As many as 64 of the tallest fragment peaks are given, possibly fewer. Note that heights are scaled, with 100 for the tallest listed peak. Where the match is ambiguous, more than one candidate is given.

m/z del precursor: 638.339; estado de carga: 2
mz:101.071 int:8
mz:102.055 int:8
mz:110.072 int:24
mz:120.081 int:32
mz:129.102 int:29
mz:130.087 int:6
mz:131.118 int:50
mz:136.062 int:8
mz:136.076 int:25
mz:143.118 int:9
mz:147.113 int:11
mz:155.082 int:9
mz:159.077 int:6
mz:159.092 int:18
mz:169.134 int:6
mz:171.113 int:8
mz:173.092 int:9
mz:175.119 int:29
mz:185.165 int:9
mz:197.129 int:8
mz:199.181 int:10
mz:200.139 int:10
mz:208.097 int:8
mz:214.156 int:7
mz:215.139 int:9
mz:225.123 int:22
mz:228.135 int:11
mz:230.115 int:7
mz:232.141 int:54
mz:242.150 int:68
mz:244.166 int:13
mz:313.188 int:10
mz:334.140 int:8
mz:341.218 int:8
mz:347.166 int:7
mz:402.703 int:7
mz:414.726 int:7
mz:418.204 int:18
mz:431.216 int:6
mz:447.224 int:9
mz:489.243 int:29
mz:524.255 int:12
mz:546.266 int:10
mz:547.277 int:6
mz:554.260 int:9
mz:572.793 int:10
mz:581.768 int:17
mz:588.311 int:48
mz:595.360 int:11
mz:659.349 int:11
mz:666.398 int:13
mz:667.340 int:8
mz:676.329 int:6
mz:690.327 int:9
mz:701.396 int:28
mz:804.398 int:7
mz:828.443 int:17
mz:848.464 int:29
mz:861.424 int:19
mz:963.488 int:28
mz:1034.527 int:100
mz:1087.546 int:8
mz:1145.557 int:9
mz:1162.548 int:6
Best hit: LQADFIVAADGR
Est. probability: 99%
PTMs: none
Monoisotopic mass: 1274.6619 Da
Bond coverage: 10 of 11
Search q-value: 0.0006
Source protein: Ubiquinone biosynthesis protein UbiH (EHO51_08955, A0A3G8M544)
Position in protein: 156-167
Observed mass: 1274.663 Da
Marked peaks: immonium Q at 101.071, immonium F at 120.081, int VA-CO at 143.118, int VA at 171.113, y1 at 175.119, a2 at 214.156, b2-NH3 at 225.123, y2 at 232.141, b2 at 242.150, b3 at 313.188, int ADF at 334.140, y3 at 347.166, y4 at 418.204, int ADFI at 447.224, y5 at 489.243, y11-H2O²⁺ at 572.793, y6 at 588.311, y7 at 701.396, y8 at 848.464, y9 at 963.488, y10 at 1034.527, y11-NH3 at 1145.557

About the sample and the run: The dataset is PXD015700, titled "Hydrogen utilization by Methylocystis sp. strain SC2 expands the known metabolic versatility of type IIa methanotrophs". The sample was sourced from Methylocystis hydrogenophila. Proteins were digested with trypsin. Data acquired on Q Exactive.